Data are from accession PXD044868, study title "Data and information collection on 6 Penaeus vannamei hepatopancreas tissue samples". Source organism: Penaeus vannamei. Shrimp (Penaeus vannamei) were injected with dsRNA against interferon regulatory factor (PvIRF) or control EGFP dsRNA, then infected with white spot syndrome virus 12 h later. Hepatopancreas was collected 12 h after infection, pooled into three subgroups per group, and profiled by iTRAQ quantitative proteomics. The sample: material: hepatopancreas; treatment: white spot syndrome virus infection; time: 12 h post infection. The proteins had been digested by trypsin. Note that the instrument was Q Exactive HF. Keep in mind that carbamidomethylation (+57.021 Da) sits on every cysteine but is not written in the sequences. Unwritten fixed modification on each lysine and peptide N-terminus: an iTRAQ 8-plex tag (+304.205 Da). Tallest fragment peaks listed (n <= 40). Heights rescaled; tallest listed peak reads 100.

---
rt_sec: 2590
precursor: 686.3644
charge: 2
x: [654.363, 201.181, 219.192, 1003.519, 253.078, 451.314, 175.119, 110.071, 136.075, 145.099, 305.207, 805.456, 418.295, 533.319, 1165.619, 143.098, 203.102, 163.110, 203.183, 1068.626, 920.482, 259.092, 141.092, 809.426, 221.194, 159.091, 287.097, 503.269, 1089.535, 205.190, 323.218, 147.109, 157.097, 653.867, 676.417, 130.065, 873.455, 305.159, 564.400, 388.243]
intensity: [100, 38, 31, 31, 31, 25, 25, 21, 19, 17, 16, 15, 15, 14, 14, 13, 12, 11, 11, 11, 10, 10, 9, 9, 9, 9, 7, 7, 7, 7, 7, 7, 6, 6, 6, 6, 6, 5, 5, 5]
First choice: M(+15.99)DELQLFR
Chance of being right: 90%
Mods: oxidation on M1
Precursor error: -2.1 ppm
Backbone bonds with an ion: 4 of 7
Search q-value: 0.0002
Protein match: vesicle-fusing ATPase (C7M84_002897, A0A423TPP0)
Location: 41-48
Protein's organism: Penaeus vannamei
Neutral mass: 1370.714 Da
Residues the ladder does not order: L4-F7
Peak labels: 175.119 = y1, 305.159 = y2-NH3, 654.363 = parent-CH4SO²⁺, 676.417 = y5, 805.456 = y6, 920.482 = y7